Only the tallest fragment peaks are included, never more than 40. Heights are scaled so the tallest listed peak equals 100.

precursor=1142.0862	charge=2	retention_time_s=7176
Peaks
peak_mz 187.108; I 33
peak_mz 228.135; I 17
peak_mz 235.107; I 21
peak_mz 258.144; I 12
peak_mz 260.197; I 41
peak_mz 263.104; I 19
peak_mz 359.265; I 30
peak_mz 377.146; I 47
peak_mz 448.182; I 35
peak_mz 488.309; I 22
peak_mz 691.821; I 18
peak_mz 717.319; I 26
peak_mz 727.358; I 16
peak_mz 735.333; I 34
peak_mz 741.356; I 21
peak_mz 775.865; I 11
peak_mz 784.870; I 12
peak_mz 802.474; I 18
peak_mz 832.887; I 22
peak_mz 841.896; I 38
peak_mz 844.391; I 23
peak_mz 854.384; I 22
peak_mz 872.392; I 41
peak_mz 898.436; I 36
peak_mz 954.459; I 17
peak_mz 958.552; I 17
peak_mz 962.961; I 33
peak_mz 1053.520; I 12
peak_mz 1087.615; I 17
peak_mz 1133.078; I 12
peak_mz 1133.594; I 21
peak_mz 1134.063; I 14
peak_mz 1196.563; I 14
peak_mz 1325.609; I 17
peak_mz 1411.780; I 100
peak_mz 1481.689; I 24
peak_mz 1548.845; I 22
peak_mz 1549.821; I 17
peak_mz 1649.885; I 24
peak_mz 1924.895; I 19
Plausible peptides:
- DFNAK(cm)THPNIEGVSNLEVIK (likely)
Neutral mass: 2282.158 Da
Fragment assignments: y13 (1411.780), b3 (377.146), b7 (872.392), y2 (260.197), b15(2+) (841.896), b16(2+) (898.436), b4 (448.182), b6 (735.333), internal VS (187.108), b17(2+) (962.961), y3 (359.265), b6-H2O (717.319), b13 (1481.689), y15 (1649.885), a7 (844.391), y14 (1548.845), b15-H2O(2+) (832.887), b7-H2O (854.384), y4 (488.309), b13(2+) (741.356), a2 (235.107), b17 (1924.895), b2 (263.104), y7 (802.474), b12(2+) (691.821), internal NI (228.135), b11 (1325.609), y10 (1087.615), y9 (958.552), b10 (1196.563), prec-H2O(2+) (1133.078), internal AK(cm) (258.144), b14(2+) (784.870), b14-H2O(2+) (775.865)

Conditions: The study covers Caenorhabditis elegans and Homo sapiens. Proteins were digested with trypsin. Spectra were acquired by HCD fragmentation; the instrument was Q Exactive HF.